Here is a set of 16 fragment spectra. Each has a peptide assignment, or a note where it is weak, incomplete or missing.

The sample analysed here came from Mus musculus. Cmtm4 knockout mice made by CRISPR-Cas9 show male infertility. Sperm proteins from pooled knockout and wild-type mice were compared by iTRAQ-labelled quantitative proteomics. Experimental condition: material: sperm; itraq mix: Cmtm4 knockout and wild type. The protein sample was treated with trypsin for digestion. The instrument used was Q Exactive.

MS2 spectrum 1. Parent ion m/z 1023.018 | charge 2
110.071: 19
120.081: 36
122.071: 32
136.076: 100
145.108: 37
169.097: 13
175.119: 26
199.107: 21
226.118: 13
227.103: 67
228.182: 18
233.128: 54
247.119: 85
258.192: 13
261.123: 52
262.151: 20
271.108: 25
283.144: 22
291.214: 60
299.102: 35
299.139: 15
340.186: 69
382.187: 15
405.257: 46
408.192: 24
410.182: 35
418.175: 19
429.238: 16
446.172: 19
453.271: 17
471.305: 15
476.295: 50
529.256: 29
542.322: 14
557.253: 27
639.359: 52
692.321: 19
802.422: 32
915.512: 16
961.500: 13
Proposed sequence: unidentified

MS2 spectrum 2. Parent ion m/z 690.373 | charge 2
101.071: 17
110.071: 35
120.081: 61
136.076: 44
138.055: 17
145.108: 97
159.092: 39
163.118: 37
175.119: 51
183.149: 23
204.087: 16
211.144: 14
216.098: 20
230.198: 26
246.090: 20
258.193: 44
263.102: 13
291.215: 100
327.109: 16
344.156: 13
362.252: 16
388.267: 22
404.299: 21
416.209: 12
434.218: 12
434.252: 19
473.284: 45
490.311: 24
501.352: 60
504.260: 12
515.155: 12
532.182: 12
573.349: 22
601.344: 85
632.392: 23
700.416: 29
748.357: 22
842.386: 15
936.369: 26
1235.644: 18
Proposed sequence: unidentified

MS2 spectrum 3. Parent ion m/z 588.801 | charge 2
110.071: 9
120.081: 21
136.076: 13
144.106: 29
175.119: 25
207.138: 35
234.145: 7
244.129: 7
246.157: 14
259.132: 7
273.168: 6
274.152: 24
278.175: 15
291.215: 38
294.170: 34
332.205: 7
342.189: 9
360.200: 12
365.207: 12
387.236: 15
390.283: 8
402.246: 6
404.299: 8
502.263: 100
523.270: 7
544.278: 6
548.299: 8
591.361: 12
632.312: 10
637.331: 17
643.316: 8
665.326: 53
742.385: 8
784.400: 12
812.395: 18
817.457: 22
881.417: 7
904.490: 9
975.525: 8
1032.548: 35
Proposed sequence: no peptide assigned

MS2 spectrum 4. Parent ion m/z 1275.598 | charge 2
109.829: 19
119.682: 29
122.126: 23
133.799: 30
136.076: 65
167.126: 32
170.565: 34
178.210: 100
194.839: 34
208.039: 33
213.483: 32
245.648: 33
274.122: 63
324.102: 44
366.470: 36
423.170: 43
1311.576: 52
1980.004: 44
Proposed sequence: [Acetyl]-SSRDYMNTSVQEPPLDYSFK[iTRAQ4plex] 45%; alternatively anything else 55%
Labelled peaks:
mz,ion
1311.576,b11
136.076,immonium Y

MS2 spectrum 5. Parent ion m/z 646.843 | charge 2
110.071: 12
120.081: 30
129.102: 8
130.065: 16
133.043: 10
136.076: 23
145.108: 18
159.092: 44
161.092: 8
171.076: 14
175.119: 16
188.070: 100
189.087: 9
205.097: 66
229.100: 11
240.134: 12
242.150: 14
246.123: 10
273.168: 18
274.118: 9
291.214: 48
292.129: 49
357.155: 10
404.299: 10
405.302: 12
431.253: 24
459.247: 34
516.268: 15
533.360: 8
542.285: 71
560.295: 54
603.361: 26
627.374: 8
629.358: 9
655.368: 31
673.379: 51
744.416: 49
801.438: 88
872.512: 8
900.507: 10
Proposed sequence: unassigned

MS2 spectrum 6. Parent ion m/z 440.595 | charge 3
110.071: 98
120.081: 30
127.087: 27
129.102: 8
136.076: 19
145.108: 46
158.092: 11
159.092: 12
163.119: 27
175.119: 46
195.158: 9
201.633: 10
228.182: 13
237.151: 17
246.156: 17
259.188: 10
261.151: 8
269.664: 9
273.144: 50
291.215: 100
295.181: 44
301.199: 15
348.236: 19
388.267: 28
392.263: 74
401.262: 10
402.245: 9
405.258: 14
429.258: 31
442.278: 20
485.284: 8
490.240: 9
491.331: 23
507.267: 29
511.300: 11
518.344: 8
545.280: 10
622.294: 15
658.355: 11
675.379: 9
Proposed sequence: no reliable match

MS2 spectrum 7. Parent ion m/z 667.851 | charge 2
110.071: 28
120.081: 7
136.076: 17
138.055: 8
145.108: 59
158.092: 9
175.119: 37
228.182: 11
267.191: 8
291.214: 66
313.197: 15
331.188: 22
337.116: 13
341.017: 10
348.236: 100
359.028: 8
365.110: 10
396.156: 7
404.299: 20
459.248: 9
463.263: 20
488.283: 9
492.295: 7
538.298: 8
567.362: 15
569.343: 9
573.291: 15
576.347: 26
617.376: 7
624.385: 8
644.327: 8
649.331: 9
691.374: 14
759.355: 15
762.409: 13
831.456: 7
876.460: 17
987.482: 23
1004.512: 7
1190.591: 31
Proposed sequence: unidentified

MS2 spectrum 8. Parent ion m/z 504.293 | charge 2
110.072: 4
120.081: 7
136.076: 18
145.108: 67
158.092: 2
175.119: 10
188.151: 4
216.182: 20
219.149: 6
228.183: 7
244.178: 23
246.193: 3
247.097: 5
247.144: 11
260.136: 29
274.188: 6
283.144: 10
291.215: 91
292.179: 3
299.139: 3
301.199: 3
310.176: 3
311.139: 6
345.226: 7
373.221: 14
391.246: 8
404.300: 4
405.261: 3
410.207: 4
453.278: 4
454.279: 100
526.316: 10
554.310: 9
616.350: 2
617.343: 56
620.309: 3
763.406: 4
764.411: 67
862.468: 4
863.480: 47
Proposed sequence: none found

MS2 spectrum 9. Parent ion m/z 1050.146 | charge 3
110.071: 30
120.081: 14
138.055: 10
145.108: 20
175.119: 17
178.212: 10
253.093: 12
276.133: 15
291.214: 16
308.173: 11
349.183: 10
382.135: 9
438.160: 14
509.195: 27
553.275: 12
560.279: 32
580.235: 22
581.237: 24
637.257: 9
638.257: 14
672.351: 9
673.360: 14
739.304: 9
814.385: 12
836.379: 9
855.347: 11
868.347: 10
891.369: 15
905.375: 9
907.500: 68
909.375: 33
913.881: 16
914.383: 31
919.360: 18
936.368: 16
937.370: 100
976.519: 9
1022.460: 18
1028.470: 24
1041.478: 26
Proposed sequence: unassigned

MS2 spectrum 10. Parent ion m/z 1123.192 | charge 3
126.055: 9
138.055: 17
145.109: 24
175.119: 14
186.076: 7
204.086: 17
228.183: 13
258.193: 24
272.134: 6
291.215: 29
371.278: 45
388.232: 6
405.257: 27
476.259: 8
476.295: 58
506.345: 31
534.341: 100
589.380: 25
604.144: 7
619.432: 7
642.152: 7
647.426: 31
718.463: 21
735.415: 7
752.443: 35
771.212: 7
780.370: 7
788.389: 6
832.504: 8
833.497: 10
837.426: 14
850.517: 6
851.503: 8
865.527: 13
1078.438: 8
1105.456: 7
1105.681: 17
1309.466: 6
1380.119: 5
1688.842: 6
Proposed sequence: no reliable match

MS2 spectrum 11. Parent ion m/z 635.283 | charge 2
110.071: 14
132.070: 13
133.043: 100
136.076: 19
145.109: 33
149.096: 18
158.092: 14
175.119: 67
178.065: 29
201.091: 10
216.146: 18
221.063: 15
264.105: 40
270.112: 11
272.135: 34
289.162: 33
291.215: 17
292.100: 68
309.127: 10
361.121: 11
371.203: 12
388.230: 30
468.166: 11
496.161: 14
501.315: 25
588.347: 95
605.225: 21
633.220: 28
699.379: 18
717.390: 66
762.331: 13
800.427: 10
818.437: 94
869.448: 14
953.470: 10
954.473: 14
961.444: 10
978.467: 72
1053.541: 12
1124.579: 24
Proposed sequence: no peptide assigned

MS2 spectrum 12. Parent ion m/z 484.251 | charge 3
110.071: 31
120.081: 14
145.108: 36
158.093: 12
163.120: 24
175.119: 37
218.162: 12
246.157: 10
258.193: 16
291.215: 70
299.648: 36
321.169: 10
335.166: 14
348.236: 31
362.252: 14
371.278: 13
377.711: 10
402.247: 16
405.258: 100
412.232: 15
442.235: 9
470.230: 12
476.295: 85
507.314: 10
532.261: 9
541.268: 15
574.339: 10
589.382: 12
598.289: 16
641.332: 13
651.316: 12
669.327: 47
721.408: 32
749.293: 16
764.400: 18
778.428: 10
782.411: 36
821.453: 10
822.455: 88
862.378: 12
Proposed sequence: unassigned

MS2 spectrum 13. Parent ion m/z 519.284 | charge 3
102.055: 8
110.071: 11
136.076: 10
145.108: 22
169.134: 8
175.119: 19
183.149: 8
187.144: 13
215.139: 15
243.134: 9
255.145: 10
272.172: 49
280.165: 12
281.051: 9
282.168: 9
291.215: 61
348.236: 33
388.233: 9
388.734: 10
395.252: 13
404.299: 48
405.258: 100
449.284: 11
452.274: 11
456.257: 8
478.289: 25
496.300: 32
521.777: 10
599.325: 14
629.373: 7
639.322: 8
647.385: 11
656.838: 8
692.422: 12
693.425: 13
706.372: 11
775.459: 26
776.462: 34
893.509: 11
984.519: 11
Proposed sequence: [iTRAQ4plex]-HYELNQLLEPR 55%; alternatively anything else 45%
Labelled peaks:
mz,ion
175.119,y1
272.172,y2
282.168,b1
521.777,b7++
255.145,y2-NH3
102.055,immonium E
110.071,immonium H
136.076,immonium Y
145.108,whole tag

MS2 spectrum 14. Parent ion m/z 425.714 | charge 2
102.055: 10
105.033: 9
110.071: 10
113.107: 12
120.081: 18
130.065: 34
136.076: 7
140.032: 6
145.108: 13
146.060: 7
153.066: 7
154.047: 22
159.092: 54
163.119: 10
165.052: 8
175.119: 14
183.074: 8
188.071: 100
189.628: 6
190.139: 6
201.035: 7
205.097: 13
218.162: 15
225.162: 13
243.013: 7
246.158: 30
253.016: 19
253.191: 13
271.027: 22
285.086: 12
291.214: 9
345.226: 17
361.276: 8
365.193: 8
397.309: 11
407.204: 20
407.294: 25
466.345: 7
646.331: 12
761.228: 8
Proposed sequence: no confident match

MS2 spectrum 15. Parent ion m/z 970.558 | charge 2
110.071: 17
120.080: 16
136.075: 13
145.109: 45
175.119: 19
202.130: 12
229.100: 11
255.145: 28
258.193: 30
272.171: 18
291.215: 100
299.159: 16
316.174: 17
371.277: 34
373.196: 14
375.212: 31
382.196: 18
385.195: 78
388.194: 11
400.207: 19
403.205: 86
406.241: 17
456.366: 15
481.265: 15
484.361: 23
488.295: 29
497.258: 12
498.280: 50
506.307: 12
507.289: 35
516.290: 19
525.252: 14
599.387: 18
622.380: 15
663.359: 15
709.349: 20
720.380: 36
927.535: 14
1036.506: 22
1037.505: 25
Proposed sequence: none found

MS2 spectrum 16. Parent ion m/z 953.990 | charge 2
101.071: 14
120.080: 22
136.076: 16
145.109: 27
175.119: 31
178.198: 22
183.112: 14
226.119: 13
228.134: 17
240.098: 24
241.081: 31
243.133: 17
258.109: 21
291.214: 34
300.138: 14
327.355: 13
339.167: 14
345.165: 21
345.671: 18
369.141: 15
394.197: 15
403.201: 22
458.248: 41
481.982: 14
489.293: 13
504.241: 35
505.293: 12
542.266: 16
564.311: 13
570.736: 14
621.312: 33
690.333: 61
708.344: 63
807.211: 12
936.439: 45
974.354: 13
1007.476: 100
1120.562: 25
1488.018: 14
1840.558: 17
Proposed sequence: none found